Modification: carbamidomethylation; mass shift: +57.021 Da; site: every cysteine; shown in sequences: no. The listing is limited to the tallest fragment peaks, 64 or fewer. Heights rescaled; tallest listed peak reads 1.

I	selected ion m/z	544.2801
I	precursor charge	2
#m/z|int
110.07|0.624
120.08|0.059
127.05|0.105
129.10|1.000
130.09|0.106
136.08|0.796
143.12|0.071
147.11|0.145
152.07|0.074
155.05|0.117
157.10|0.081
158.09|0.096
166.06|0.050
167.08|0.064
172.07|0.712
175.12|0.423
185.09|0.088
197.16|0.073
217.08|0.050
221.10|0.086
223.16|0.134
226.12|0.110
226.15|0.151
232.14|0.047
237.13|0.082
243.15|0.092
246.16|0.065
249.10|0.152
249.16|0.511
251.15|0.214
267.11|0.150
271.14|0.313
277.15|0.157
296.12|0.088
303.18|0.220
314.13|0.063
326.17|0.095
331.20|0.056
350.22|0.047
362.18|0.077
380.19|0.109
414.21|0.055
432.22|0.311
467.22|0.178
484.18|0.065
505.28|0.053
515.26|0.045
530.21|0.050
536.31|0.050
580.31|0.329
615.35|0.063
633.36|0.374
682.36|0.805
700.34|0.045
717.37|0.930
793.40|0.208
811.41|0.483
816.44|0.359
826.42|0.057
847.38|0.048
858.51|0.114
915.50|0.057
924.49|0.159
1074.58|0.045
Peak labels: {"110.07": "imm(H)", "136.08": "imm(Y)", "158.09": "y1-NH3", "175.12": "y1", "232.14": "y2", "249.16": "a2", "277.15": "b2", "303.18": "y3", "362.18": "internal-LEH-H2O", "380.19": "internal-LEH", "414.21": "y4-H2O", "432.22": "y4", "682.36": "y6", "793.40": "y7-H2O", "811.41": "y7", "924.49": "y8"}
Possible peptides:
#1 YLEHLEAGR (almost certain)
Modifications: none | Elemental formula: C48H74N14O15 | Calculated mass: 1086.5458 Da | Mass error: -0.1 ppm | Bonds covered: 7 of 8 | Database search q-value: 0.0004

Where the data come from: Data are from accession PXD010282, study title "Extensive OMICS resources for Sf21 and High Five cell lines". Species listed for the study: Spodoptera frugiperda and Trichoplusia ni. Sample details: strain: Sf21; material: cells; extract: tryptic peptides, high pH reversed-phase prefractionated; method: MaxQuant Andromeda peak list, HCD FTMS. The digestion used trypsin. Fragment peaks have been charge-reduced to 1+ wherever their charge could be determined.